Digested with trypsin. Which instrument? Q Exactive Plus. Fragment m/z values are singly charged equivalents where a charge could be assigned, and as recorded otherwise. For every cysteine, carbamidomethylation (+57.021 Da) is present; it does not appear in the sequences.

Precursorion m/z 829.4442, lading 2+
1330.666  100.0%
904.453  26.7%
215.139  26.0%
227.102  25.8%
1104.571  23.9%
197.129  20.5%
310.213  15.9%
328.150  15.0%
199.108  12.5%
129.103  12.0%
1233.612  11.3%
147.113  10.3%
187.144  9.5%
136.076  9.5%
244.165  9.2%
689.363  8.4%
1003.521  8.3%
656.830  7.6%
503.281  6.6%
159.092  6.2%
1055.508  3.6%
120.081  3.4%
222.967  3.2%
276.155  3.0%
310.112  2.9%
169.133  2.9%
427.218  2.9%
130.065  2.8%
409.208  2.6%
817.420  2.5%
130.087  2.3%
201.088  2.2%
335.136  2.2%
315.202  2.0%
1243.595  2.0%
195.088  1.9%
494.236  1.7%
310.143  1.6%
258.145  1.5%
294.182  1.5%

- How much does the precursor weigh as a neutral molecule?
  1656.874 Da; that is (m/z − 1.00728) times 2.

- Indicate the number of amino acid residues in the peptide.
  Its length is 14 residues.

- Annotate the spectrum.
  y1 +K 147.11, y2 +E 276.16, y4 +NL 503.28, y5 +W 689.36, y6 +Q 817.42, y7 +S 904.45, y8 +V 1003.52, y9 +T 1104.57, y10 +E 1233.61, y11 +P 1330.67, b2 +LT 215.14, y1-H2O 129.10, y1-NH3 130.09, y2-H2O 258.15, y11-H2O++ 656.83, b2-H2O 197.13, b3-H2O 310.21, a2 187.14, int PE-CO 199.11, int PE 227.10, int PET 328.15, int PETV 427.22, immonium W 159.09

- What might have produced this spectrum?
  LTIPETVSQWNLEK
Confidence in the match: near certain